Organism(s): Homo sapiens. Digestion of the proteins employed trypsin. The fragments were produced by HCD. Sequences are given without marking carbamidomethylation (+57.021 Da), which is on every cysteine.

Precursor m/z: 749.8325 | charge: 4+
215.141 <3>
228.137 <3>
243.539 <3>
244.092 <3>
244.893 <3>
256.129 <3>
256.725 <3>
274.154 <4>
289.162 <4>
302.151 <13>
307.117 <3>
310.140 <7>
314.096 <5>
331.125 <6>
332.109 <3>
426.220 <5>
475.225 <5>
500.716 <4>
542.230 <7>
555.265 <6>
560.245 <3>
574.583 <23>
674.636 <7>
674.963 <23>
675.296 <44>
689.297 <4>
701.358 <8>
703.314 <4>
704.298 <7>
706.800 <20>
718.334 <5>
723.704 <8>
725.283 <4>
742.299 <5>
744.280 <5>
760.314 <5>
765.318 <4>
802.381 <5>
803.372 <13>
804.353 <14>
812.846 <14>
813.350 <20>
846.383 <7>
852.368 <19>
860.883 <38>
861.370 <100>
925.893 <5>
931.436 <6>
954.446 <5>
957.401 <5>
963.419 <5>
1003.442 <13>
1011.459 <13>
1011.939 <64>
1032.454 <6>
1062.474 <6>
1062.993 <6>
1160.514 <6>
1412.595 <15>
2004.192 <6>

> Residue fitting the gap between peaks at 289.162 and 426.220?
For a gap of 137.058, the match is histidine (H), with residue mass 137.059.

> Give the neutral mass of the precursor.
Result 2995.301 Da; calc: (m/z − 1.00728) × 4.

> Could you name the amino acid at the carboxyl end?
R (arginine).

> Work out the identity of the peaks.
289.162 y2, 426.220 y3, 555.265 y4, 718.334 y5, 846.383 y6, 1032.454 y8, 1160.514 y9, 1412.595 y11, 706.800 y11²⁺, 812.846 y13²⁺, 542.230 y13³⁺, 861.370 y14²⁺, 574.583 y14³⁺, 963.419 y16²⁺, 1011.939 y17²⁺, 674.963 y17³⁺, 1062.474 y18²⁺, 331.125 b3, 760.314 b7, 1011.459 b19²⁺, 852.368 y14-H2O²⁺, 925.893 y15-H2O²⁺, 1003.442 y17-NH3²⁺, 314.096 b3-NH3, 742.299 b7-H2O, 215.141 int. IT, 244.092 int. NE, 256.129 int. TPG, 302.151 int. PGF, 310.140 int. PPN(deam), 675.296 y17³⁺ M+1, 813.350 y13²⁺ M+1

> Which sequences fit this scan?
* SNENSEVITPGFPPN(deam)HDQGEQYEHNR (0.99)